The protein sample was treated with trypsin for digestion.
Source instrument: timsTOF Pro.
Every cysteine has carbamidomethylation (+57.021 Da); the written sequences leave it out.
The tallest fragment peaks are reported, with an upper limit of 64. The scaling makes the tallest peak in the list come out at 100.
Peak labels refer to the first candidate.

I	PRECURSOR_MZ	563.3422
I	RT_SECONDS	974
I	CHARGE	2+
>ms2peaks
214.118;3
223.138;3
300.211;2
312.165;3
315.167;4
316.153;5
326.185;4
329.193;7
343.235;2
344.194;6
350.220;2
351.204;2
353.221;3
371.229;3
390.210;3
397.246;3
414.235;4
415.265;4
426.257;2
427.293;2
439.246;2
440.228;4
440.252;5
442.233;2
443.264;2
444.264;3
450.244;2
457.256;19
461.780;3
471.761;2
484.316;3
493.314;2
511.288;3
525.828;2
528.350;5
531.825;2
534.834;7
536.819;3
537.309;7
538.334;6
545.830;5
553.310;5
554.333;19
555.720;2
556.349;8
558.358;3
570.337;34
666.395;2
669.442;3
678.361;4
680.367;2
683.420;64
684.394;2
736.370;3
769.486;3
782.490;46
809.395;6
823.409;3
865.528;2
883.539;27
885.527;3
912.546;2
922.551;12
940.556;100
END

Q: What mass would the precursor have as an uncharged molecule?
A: Mass (neutral) 1124.670 Da, computed as (m/z − 1.00728) × 2.

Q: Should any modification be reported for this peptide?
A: No modifications to list.

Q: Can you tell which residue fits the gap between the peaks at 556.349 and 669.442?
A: With a residue mass of 113.084, leucine or isoleucine (L/I) matches the gap of 113.093.

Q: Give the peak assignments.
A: 312.165 [y3-17]; 326.185 [b4-18]; 329.193 [y3]; 344.194 [b4]; 371.229 [internal GTVL]; 415.265 [a5]; 427.293 [internal TVLL]; 439.246 [y4-18]; 440.228 [y4-17]; 443.264 [b5]; 457.256 [y4]; 461.780 [y9-18^2]; 525.828 [y10-18^2]; 528.350 [a6]; 534.834 [y10^2]; 538.334 [b6-18]; 553.310 [y5-17]; 554.333 [precursor-18^2]; 556.349 [b6]; 570.337 [y5]; 666.395 [y6-17]; 669.442 [b7]; 683.420 [y6]; 782.490 [y7]; 865.528 [y8-18]; 883.539 [y8]; 922.551 [y9-18]; 940.556 [y9]

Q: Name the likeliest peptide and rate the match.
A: GKGTVLLQGPR [firm]

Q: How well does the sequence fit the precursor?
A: Using the theoretical m/z of 563.3406, one obtains an error of +2.9 ppm.

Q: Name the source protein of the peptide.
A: Large ribosomal subunit protein uL15/eL18 domain-containing protein (EDS130_LOCUS13437, A0A816HFW6, Adineta ricciae), residues 133 to 143 (not unique: other genes encoding it, 2).

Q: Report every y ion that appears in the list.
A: y3, y4, y5, y6, y7, y8, y9 and y10.